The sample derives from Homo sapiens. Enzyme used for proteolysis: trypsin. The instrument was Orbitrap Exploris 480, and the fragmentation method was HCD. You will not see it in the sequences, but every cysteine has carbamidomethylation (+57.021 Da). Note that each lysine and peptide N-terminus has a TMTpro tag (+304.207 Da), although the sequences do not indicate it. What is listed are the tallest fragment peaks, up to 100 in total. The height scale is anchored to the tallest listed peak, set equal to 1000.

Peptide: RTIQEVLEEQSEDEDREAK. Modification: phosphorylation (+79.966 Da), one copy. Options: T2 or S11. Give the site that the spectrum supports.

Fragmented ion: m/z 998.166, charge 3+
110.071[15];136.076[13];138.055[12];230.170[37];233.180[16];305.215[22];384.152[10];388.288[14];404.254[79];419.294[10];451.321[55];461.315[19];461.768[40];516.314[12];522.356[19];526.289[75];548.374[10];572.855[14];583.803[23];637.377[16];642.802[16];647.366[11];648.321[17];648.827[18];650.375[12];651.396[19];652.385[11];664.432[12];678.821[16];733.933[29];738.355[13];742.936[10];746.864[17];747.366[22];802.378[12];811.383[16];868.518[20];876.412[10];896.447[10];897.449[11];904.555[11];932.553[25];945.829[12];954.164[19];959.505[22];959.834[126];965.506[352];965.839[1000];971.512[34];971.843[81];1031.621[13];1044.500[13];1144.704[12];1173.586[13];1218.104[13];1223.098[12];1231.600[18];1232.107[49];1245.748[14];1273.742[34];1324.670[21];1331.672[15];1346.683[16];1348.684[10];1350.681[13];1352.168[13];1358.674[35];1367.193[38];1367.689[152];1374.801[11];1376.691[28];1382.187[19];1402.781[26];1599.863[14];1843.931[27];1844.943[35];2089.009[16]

The site that agrees with b5 at 932.553, b8 at 1273.742 and b9 at 1402.781 is S11 and not T2. The site turns out to be S11: RTIQEVLEEQS(ph)EDEDREAK.

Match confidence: near certain
What each peak is: intact tag 305.215, y4++ 404.254, y1 451.321, b1 461.315, y5++ 461.768, b6++ 516.314, y2 522.356, y6++ 526.289, b7++ 572.855, y7++ 583.803, b8++ 637.377, y8++ 648.321, y8++ iso1 648.827, y3 651.396, y10-H3PO4++ 746.864, y10-H3PO4++ iso1 747.366, y11-H3PO4++ 811.383, a5 904.555, b5 932.553, prec-H3PO4+++ 965.506, prec-H3PO4+++ iso1 965.839, b6 1031.621, b15-H3PO4++ 1044.500, b7 1144.704, a8 1245.748, b8 1273.742, a9 1374.801, b9 1402.781, b11-H3PO4 1599.863, b13-H3PO4 1843.931, b13-H3PO4 iso1 1844.943